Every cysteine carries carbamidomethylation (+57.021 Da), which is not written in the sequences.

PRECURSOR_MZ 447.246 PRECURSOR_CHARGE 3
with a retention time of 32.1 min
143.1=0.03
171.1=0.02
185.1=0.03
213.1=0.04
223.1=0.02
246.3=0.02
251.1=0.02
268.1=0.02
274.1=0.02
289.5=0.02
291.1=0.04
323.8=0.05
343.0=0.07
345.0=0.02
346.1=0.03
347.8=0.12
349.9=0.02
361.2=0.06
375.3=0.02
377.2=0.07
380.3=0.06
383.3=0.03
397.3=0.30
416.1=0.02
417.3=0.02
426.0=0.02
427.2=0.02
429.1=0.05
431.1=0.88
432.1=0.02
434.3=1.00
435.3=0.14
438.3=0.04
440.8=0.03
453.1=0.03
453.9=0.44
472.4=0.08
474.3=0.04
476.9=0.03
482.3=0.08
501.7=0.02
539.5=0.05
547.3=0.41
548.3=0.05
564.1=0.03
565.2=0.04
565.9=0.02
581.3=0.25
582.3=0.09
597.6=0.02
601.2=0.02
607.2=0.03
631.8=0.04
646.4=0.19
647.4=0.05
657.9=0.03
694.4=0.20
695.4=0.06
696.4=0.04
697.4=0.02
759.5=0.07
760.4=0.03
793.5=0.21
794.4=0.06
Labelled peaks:
323.8 → y6^2+
347.8 → b7^2+
377.2 → y3
380.3 → y7^2+
397.3 → b8^2+
434.3 → y4
435.3 → y4 isotope
453.9 → b9^2+
482.3 → b5
547.3 → y5
548.3 → y5 isotope
581.3 → b6
582.3 → b6 isotope
646.4 → y6
647.4 → y6 isotope
694.4 → b7
695.4 → b7 isotope
759.5 → y7
760.4 → y7 isotope
793.5 → b8
794.4 → b8 isotope
Peptide call: HTGDAVLVLGETK
Assignment confidence: 99%
PTMs: none; Molecular formula: C58H98N16O20; Calculated mass: 1338.7143 Da; Protein match: Phosphoribosylformylglycinamidine synthase subunit PurL (purL, A0A9X5R4J5)

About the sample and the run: The sample was sourced from Cutibacterium granulosum DSM 20700. The digestion used trypsin. Acquired on Orbitrap Fusion Lumos with CID. MS2 resolution: low (0.5 m/z tolerance).